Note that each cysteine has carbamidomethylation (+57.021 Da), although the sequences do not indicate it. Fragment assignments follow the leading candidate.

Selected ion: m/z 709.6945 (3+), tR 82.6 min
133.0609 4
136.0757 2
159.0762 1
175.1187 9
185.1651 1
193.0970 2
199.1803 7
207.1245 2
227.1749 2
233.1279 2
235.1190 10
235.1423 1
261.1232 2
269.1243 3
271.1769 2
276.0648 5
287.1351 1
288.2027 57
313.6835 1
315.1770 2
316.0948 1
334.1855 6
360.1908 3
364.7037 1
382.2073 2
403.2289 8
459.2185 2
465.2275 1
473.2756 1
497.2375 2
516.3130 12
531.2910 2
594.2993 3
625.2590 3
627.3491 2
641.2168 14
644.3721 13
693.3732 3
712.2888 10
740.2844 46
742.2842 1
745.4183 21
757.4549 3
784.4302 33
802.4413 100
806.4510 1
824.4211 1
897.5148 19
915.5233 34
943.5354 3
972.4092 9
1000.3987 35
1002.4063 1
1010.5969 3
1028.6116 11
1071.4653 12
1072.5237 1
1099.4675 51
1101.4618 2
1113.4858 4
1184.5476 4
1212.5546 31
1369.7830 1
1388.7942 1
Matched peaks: y(1) +R at 175.12, y(2) +L at 288.20, y(3) +D at 403.23, y(4) +I at 516.31, y(5) +Q at 644.37, y(6) +T at 745.42, y(7) +G at 802.44, y(8) +I at 915.52, y(9) +L at 1028.61, b(2) +DC at 276.06, b(5) +MPH at 641.22, b(6) +V at 740.28, b(8) +PY at 1000.40, b(9) +V at 1099.47, b(10) +L at 1212.55, y(2)-17 at 271.18, y(5)-17 at 627.35, y(5)-18(2+) at 313.68, y(6)-17(2+) at 364.70, y(7)-18 at 784.43, y(8)-18 at 897.51, y(9)-18 at 1010.60, y(12)-18 at 1369.78, a(6) at 712.29, a(8) at 972.41, int GT at 159.08, int LI-28 at 199.18, int PH-28 at 207.12, int LI at 227.17, int PY-28 at 233.13, int PH at 235.12, int PY at 261.12, int GTQ-18 at 269.12, int GTQ at 287.14, int PHV at 334.19, int VPY at 360.19, int MPHV at 465.23, int PYVL at 473.28, int PHVPY at 594.30, int PHVPYV at 693.37, Y immonium at 136.08
Shortlist:
  DCMPHVPYVLIGTQIDLR (99%)
Modifications: only the fixed ones | Theoretical neutral mass: 2126.0653 Da | Error: -1.7 ppm | Explained intensity: 91% | Measured neutral mass: 2126.062 Da | Stretches of unproven order: D1-C2, M3-H5, P7-Y8

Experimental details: The study's record names Homo sapiens and Mus musculus. Proteins were proteolysed with trypsin. The data come from Q Exactive.